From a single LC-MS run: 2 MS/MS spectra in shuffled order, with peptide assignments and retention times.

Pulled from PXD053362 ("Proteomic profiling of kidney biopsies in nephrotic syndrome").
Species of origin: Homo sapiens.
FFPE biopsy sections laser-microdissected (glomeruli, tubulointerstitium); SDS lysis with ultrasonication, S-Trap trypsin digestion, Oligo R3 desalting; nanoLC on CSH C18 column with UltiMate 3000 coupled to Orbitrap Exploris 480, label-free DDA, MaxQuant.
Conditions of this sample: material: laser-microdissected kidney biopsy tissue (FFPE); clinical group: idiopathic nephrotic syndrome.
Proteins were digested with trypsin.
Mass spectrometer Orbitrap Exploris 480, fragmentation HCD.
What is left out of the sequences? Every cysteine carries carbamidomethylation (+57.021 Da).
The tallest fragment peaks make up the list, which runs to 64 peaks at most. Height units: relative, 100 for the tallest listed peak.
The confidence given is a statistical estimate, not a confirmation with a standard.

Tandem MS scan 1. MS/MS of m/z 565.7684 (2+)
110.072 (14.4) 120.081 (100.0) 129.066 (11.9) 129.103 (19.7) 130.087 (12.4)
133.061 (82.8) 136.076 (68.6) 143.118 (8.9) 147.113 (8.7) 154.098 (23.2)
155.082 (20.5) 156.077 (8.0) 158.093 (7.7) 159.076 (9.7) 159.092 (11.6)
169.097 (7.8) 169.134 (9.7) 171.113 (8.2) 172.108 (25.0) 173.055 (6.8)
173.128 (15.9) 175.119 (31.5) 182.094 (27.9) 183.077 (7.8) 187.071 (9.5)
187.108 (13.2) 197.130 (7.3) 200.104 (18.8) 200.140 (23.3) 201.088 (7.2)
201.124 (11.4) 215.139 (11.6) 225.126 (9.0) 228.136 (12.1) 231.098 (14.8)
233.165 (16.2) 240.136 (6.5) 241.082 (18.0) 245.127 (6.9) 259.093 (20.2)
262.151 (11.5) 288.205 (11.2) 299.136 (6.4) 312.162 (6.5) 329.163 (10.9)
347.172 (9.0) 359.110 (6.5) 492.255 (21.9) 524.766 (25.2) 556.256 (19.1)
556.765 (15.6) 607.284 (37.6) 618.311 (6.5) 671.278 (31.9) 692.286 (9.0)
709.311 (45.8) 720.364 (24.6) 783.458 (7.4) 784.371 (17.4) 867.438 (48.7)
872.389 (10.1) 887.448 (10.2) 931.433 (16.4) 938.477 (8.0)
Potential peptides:
#1 QAFIDFM[Oxidation]SR, probability 99%
Fragment assignments:
  120.081 immonium F
  158.093 y1-NH3
  172.108 a2
  175.119 y1
  182.094 b2-H2O
  183.077 b2-NH3
  200.104 b2
  245.127 y2-NH3
  262.151 y2
  329.163 b3-H2O
  347.172 b3
  492.255 y4-CH4SO
  556.256 y4
  556.765 precursor-H2O++
  607.284 y5-CH4SO
  671.278 y5
  720.364 y6-CH4SO
  784.371 y6
  867.438 y7-CH4SO
  931.433 y7
  938.477 y8-CH4SO
tR = 54.7 min

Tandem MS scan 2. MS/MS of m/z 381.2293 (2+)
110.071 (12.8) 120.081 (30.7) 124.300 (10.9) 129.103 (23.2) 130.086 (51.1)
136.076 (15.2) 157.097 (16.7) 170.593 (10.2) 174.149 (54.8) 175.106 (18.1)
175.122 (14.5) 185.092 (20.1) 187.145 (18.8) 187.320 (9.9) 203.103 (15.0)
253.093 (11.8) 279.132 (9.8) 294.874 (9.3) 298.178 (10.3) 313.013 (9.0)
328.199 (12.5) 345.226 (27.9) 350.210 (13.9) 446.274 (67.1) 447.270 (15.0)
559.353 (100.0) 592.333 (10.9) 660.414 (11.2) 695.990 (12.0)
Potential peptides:
#1 TTLTGLR, probability 99%
Fragment assignments:
  175.106 a2
  175.122 y1
  185.092 b2-H2O
  203.103 b2
  298.178 b3-H2O
  328.199 y3-NH3
  345.226 y3
  446.274 y4
  559.353 y5
  660.414 y6
tR = 31.6 min